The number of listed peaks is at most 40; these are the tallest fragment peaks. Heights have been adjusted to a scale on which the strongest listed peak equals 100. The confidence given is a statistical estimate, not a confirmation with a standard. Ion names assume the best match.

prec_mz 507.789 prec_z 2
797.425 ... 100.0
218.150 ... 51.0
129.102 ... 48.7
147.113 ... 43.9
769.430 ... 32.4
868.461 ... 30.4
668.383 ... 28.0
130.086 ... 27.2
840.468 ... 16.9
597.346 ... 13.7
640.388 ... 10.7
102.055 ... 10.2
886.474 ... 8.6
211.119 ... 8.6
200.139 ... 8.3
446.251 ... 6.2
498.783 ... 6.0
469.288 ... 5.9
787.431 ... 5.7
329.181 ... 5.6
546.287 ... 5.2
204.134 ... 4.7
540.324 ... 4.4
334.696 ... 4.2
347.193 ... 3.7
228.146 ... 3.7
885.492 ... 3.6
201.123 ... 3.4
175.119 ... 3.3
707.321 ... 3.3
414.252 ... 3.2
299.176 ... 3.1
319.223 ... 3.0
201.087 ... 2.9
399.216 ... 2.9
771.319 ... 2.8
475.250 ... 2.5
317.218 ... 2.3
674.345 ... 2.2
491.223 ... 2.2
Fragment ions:
147.113,y1
218.150,y2
347.193,y3
475.250,y5
546.287,y6
674.345,y7
787.431,y8
228.146,b2
469.288,b4
540.324,b5
597.346,b6
299.176,b6++
668.383,b7
334.696,b7++
797.425,b8
399.216,b8++
868.461,b9
129.102,y1-H2O
130.086,y1-NH3
200.139,y2-H2O
201.123,y2-NH3
329.181,y3-H2O
211.119,b2-NH3
640.388,a7
769.430,a8
840.468,a9
498.783,precursor-H2O++
201.087,internal-AE
102.055,imm. E
Hits: {"ARIQAGAEAK": 0.99}
Chemical formula: C42H75N15O14
Matched intensity: 92%
Backbone bonds with an ion: 8 of 9
Protein: Melanoma-associated antigen D2 (MAGED2, Q9UNF1)
Location: 529-538
Protein's organism: Homo sapiens
Observed mass: 1013.563 Da
Order not shown by the fragments: A1-R2

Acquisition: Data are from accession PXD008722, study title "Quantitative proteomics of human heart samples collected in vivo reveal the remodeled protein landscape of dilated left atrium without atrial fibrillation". The sample was sourced from Homo sapiens. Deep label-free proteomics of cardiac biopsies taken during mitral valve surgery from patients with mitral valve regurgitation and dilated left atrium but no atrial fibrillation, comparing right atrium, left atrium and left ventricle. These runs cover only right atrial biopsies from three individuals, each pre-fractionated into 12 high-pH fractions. Conditions of this sample: material: right atrium biopsy; clinical group: mitral valve regurgitation; fraction: 8. enzyme=trypsin. Mass spectrometer: Q Exactive. Fragmentation method: HCD.